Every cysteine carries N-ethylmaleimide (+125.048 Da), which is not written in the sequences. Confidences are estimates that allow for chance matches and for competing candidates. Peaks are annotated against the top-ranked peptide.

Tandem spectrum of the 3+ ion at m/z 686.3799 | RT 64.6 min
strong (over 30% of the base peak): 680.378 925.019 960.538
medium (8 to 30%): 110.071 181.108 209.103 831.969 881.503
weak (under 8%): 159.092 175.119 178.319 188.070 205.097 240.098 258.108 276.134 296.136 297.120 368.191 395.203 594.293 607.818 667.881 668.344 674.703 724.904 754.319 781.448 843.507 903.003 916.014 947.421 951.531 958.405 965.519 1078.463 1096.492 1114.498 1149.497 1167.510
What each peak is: {"175.119": "y1 +R", "843.507": "y7", "667.881": "y11++", "724.904": "y12++ +N", "781.448": "y13++ +L", "831.969": "y14++ +T", "881.503": "y15++ +V", "925.019": "y16++ +S", "960.538": "y17++ +A", "209.103": "b2 +HA", "296.136": "b3 +S", "395.203": "b4 +V", "607.818": "b11++", "916.014": "y16-H2O++", "951.531": "y17-H2O++", "181.108": "a2", "680.378": "parent-H2O+++", "110.071": "Imm-H"}
Assignment: HASVTLNTYARPPFILTR
ID confidence: 99%
Monoisotopic mass: 2056.1218 Da; Precursor mass error: -1.9 ppm; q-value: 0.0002; Measured neutral mass: 2056.118 Da; Order not shown by the fragments: T8-R11, P12-T17

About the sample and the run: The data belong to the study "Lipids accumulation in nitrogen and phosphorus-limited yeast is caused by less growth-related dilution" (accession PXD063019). The study's record names Yarrowia lipolytica and Rhodotorula toruloides. The sample was digested using trypsin. Fragmentation technique: HCD.